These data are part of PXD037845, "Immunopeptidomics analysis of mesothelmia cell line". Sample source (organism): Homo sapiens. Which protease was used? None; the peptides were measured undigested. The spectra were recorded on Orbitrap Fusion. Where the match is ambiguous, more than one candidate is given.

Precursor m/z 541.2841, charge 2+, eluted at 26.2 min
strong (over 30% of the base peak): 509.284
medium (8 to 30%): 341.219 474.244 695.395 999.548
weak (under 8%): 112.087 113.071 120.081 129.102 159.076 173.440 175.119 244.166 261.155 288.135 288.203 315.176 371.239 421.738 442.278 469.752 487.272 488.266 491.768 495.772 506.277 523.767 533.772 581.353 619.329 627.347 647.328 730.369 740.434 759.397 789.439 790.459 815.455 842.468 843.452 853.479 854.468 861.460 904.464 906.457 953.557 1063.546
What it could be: {"GTFNRAM(+15.99)LR": "90%"}
Formula: C45H76N16O13S; Mass error: +3.5 ppm; Explained intensity: 57%; Backbone bonds with an ion: 5 of 8; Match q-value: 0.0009; Neutral mass: 1080.554 Da; Residues the ladder does not order: G1-T2, F3-R5
Peak annotations: 112.087 imm(R-NH3), 120.081 imm(F), 159.076 b(2), 175.119 y(1), 288.135 b(3)-H2O, 288.203 y(2), 371.239 y(3)-CH4SO, 442.278 y(4)-CH4SO, 488.266 y(4)-H2O, 506.277 y(4), 509.284 prec-CH4SO++, 619.329 a(6), 647.328 b(6), 730.369 b(7)-CH4SO, 759.397 y(6)-NH3, 843.452 b(8)-CH4SO, 906.457 y(7)-NH3